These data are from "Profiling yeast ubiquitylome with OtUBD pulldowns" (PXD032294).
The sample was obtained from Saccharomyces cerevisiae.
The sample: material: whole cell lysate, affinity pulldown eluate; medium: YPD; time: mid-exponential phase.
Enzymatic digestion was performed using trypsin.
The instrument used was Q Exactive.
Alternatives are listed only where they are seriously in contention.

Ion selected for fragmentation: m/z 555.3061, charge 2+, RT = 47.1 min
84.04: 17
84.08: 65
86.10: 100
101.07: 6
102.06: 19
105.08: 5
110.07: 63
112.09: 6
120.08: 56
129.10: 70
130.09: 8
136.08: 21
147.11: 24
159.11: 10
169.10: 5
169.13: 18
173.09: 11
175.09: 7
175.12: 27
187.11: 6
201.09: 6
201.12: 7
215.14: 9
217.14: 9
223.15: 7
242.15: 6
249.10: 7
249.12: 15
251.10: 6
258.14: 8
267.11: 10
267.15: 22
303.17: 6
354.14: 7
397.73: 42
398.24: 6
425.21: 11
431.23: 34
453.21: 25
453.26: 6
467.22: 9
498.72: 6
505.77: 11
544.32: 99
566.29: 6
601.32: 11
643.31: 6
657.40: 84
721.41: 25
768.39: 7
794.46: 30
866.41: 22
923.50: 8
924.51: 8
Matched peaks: imm E-H2O 84.04, imm L/I 86.10, imm Q 101.07, imm E 102.06, imm H 110.07, imm R-NH3 112.09, a2 159.11, b2-H2O 169.10, y1 175.12, b2 187.11, LQ internal 242.15, EH-H2O internal 249.10, EH internal 267.11, y2 303.17, y6²⁺ 397.73, a4 425.21, y3 431.23, b4 453.21, SEHI internal 467.22, y8²⁺ 505.77, y4 544.32, b5 566.29, y5 657.40, y6 794.46, y7 923.50, y7 M+1 924.51
Possible sequences:
1. VSEHILQQR (confidence 99%)
Formula: C47H80N16O15; Calculated monoisotopic mass: 1108.5989 Da; Precursor error: -1.1 ppm; Intensity explained: 58%; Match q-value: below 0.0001; Source protein: DNA polymerase alpha subunit B (POL12, P38121)